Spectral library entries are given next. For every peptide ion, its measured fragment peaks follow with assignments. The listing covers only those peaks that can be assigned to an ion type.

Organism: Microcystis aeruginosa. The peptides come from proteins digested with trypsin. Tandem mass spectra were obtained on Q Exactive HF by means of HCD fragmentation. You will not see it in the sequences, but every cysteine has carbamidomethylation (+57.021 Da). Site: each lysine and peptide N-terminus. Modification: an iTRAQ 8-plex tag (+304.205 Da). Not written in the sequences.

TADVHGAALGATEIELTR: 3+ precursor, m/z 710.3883
(1301.7025,17) (y13); (1244.6794,5) (y12); (1173.6470,13) (y11); (1102.6082,12) (y10); (989.5248,29) (y9); (932.5021,5) (y8); (861.4703,7) (y7); (691.3906,33) (b4);
(631.3788,8) (y5); (592.3214,67) (b3); (514.2764,26) (b8^2); (478.7576,40) (b7^2); (477.2928,5) (b2); (443.2385,69) (b6^2); (414.7277,31) (b5^2); (406.2570,4) (b1);
(389.2491,8) (y3); (294.1552,6) (int(VHG)); (259.1395,5) (y2-NH3); (237.1352,8) (int(VH)); (195.0879,8) (int(HG)); (175.1191,31) (y1); (158.0923,5) (y1-NH3); (112.0871,6) (Imm-R-NH3);
(110.0716,100) (Imm-H); (102.0552,8) (Imm-E)
Reliability: 99%